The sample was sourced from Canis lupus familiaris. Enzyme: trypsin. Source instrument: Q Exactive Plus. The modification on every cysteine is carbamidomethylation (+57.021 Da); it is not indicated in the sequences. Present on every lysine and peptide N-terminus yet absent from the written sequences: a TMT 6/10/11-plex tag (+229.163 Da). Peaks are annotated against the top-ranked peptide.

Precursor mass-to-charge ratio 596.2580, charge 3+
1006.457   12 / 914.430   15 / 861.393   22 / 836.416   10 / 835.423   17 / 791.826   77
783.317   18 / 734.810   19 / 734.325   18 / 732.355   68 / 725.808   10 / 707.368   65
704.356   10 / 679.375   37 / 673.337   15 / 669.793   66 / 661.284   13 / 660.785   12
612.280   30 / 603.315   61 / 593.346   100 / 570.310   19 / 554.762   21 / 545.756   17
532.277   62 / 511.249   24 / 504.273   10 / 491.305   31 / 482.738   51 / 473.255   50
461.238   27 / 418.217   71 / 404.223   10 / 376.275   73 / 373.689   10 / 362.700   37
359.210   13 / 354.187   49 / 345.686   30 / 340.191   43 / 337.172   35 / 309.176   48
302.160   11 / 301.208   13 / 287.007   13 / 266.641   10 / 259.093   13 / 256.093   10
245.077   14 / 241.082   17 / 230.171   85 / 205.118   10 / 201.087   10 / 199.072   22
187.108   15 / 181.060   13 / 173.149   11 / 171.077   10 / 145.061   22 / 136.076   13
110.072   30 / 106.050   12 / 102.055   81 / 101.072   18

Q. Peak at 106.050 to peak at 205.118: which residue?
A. The observed gap, 99.068, agrees with the residue mass of valine (V), 99.068.

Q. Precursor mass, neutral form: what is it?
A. Evaluating 3 × (m/z − 1.00728) gives 1785.752 Da.

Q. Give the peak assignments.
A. 106.050 y1 +S, 205.118 y2 +V, 359.210 b1 +E, 473.255 b3 +GG, 570.310 b4 +P, 707.368 b5 +H, 354.187 b5++, 835.423 b6 +Q, 418.217 b6++, 482.738 b7++ +E, 511.249 b8++ +G, 554.762 b9++ +S, 612.280 b10++ +D, 669.793 b11++ +D, 791.826 b13++ +ED, 187.108 y2-H2O, 545.756 b9-H2O++, 660.785 b11-H2O++, 661.284 b11-NH3++, 725.808 b12-NH3++, 783.317 b13-NH3++, 679.375 a5, 101.072 immonium Q, 102.055 immonium E, 110.072 immonium H, 230.171 cleaved tag

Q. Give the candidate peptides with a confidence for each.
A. EGGPHQEGSDDEDVS (99%)

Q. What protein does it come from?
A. Proenkephalin-A (A0A8C0TW28), residues 421 to 435; it is shared, with other genes numbering 2.

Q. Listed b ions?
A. b1, b3, b4, b5, b6, b7, b8, b9, b10, b11 and b13.